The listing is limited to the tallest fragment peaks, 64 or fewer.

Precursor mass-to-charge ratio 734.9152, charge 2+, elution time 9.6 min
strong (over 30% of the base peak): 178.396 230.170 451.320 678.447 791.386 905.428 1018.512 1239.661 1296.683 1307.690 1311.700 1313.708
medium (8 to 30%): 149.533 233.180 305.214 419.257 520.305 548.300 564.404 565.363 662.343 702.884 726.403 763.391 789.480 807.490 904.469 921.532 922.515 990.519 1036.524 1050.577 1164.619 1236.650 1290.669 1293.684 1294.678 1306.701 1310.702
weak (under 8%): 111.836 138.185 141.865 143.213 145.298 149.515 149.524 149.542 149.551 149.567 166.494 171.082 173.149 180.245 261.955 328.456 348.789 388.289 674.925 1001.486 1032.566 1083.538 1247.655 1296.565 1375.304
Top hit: [+304.2071]-NENENLK[+304.2071]
Probability correct: 99%
Also possible: nothing close
Modified residues: a TMTpro tag on the N-terminus and a TMTpro tag on K7
Theoretical neutral mass: 1467.8179 Da
Mass error: -1.4 ppm
Intensity explained: 39%
Backbone bonds with an ion: 6 of 6
From protein: AP-1-like transcription factor YAP6 (YAP6, Q03935)
Position in protein: 324-330
Species: Saccharomyces cerevisiae
Order taken from the database: none
Fragment matches:
305.214	cleaved tag
419.257	b1
451.320	y1
520.305	a2
548.300	b2
564.404	y2
662.343	b3
678.447	y3
726.403	precursor-NH3²⁺
763.391	a4
789.480	y4-H2O
791.386	b4
807.490	y4
905.428	b5
921.532	y5
990.519	a6
1001.486	b6-NH3
1018.512	b6
1032.566	y6-H2O
1050.577	y6

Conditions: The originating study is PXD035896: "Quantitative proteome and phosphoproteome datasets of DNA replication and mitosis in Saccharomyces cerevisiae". The sample is from Saccharomyces cerevisiae. Recorded for this sample: strain: W303; material: cells; genotype: wild type; medium: YEPD (yeast extract, peptone, glucose); method: TMT isobaric labelling. Protein cleavage by trypsin. Fragmented by HCD.